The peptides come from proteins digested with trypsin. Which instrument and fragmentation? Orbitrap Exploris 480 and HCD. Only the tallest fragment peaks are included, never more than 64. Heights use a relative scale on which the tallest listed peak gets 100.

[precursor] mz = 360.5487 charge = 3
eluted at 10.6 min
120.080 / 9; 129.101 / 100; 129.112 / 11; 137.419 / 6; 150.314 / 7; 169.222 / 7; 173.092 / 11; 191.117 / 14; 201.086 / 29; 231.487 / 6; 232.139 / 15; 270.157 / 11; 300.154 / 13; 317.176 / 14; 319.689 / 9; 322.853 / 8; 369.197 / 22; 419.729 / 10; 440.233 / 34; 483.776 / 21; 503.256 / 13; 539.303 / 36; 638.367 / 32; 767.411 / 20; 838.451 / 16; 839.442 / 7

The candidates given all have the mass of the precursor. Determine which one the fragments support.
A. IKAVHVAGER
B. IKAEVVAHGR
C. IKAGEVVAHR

The peptide is IKAEVVAHGR (B).

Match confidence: very high
Ions assigned: 539.30 [y5], 440.23 [y4], 638.37 [y6], 201.09 [int AE], 369.20 [y3], 483.78 [y9++], 767.41 [y7], 838.45 [y8], 232.14 [y2], 300.15 [int AEV], 173.09 [int AE-CO], 129.11 [immonium R], 270.16 [y5++], 419.73 [y8++], 319.69 [y6++], 322.85 [y9+++]